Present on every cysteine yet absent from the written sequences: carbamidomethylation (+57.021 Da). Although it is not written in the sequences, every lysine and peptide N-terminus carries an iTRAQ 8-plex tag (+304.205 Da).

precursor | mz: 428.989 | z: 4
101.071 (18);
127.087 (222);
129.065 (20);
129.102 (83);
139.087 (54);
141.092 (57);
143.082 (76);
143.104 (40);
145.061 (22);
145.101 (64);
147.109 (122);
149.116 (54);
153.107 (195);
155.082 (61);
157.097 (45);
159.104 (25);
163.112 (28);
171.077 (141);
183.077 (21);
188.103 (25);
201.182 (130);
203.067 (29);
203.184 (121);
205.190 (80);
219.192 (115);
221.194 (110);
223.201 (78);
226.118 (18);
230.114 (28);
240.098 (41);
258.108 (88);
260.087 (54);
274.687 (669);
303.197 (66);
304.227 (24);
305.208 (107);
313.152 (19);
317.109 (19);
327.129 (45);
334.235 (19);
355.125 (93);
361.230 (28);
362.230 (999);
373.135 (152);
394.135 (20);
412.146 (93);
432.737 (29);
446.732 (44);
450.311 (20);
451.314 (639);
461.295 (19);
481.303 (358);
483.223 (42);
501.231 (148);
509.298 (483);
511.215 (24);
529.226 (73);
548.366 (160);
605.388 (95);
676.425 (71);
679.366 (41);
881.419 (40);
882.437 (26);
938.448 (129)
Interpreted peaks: 451.314: y1 +K, 548.366: y2 +P, 274.687: y2 2+, 605.388: y3 +G, 303.197: y3 2+, 676.425: y4 +A, 362.230: b1 +G, 509.298: b2 +F, 679.366: b4 +P[+15.9949]G, 881.419: b6 +SD, 938.448: b7 +G, 334.235: a1, 481.303: a2, 101.071: internal AG-CO, 127.087: internal GP-CO, 129.065: internal AG, 129.102: internal GV-CO, 143.082: internal P[+15.9949]G-CO, 145.061: internal GS, 155.082: internal GP, 157.097: internal GV, 171.077: internal P[+15.9949]G, 226.118: internal AGP, 240.098: internal P[+15.9949]GS-H2O, 258.108: internal P[+15.9949]GS, 260.087: internal GSD, 317.109: internal GSDG, 305.208: whole tag
Candidate peptides: {"GFP[+15.9949]GSDGVAGPK": 0.75, "anything else": 0.25}

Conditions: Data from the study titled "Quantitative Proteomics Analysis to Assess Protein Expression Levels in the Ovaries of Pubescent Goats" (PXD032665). Material from Capra hircus was analysed. Recorded for this sample: strain: Anhui white goat; material: ovary; itraq mix: prepubertal and pubertal ovaries. Enzymatic digestion was performed using trypsin. The data come from Q Exactive HF.